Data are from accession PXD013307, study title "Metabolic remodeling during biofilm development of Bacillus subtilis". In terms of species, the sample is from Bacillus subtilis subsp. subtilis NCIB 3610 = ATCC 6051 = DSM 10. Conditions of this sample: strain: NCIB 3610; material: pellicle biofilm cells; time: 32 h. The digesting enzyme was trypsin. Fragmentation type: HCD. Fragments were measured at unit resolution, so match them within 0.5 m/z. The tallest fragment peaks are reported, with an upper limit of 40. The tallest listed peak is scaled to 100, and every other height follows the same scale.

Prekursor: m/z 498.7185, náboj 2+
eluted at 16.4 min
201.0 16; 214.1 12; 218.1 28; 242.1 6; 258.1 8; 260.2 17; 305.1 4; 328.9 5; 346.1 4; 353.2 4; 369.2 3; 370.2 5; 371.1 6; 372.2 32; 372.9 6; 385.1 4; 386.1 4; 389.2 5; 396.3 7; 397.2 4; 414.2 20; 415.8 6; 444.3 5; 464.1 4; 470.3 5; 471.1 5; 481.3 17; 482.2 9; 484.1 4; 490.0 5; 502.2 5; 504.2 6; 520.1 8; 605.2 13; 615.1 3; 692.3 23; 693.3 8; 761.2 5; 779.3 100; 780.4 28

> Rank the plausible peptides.
GC[+57.0215]SSTDEIK
Posterior probability: 99%
Also possible: none close

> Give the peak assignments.
260.2 -> y2, 389.2 -> y3, 504.2 -> y4, 605.2 -> y5, 692.3 -> y6, 779.3 -> y7, 470.3 -> y8(2+), 218.1 -> b2, 305.1 -> b3, 242.1 -> y2-H2O, 371.1 -> y3-H2O, 372.2 -> y3-NH3, 761.2 -> y7-H2O, 693.3 -> y6 iso1, 780.4 -> y7 iso1